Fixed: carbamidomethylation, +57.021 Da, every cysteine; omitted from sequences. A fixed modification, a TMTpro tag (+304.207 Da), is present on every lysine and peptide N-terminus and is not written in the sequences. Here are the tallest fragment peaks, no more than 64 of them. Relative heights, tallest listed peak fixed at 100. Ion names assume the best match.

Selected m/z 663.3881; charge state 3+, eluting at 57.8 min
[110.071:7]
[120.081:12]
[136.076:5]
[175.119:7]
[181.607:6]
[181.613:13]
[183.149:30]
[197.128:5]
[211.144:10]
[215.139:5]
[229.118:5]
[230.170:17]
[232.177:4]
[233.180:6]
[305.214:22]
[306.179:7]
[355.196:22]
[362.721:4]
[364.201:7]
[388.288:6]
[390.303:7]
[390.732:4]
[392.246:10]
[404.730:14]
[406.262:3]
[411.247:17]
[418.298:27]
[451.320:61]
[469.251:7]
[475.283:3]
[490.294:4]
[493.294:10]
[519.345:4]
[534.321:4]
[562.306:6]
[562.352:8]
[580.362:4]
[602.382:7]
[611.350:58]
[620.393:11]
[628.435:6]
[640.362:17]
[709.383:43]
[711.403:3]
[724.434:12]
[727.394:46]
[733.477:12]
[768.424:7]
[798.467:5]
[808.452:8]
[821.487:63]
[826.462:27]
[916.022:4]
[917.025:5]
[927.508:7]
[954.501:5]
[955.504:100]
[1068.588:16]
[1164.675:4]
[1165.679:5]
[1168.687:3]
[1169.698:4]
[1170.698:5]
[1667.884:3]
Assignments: y1 451.320, y2 611.350, y2++ 306.179, y3 724.434, y3++ 362.721, y4 821.487, y4++ 411.247, b1 392.246, b2 493.294, b3 640.362, b4 727.394, b5 826.462, b6 955.504, b7 1068.588, b2-H2O 475.283, b4-H2O 709.383, b5-H2O 808.452, a5 798.467, a6 927.508, int. PI-CO 183.149, int. VP 197.128, int. PI 211.144, int. VE 229.118, immonium F 120.081, cleaved tag 305.214
Peptide: STFSVEIVPICK
Confidence in the match: 0.90
Runners-up: -
Calculated monoisotopic mass: 1987.1309 Da
Error: +5.8 ppm
Matched intensity: 68%
Backbone bonds with an ion: 11 of 11
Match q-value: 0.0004

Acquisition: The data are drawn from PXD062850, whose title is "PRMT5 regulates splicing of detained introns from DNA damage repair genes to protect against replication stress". Taxon: Homo sapiens. The protease used was trypsin. The fragmentation method was HCD, and the measurements were made on Orbitrap Eclipse.